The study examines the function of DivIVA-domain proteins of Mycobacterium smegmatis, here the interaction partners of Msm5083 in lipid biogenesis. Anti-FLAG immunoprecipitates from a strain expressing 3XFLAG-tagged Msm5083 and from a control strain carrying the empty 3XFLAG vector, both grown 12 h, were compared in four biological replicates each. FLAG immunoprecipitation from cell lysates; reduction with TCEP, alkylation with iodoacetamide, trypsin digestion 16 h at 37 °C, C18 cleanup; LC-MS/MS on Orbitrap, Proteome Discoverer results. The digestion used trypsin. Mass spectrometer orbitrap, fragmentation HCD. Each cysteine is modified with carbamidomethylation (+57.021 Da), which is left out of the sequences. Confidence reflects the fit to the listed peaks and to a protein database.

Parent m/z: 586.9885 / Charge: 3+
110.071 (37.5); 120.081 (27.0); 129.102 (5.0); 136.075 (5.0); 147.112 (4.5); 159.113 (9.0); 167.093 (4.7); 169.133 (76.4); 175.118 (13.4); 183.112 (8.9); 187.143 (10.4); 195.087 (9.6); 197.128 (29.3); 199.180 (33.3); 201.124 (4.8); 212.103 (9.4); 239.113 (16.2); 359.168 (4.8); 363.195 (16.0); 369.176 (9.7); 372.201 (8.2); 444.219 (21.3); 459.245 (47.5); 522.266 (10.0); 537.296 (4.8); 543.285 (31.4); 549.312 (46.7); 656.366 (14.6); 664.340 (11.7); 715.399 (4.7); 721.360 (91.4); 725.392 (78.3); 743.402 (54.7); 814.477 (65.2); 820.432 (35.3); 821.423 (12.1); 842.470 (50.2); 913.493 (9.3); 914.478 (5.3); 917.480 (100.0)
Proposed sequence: RTGEVLSVPVGDGFLGR
ID confidence: secure, 99%
PTMs: none
Molecular formula: C77H127N23O24
Precursor error: +0.7 ppm
Intensity explained: 81%
Backbone bonds with an ion: 10 of 16
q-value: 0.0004
Residues the ladder does not order: R1-E4, G13-G16
Peak assignments: immonium F at 120.081; int VP-CO at 169.133; y1 at 175.118; int LS-H2O at 183.112; int VP at 197.128; int LS at 201.124; b7-H2O++ at 363.195; int PVGD at 369.176; b7++ at 372.201; b4 at 444.219; y9++ at 459.245; b5 at 543.285; y5 at 549.312; b6 at 656.366; y6 at 664.340; y7 at 721.360; b7-H2O at 725.392; b7 at 743.402; a8 at 814.477; y8 at 820.432; b8 at 842.470; y9 at 917.480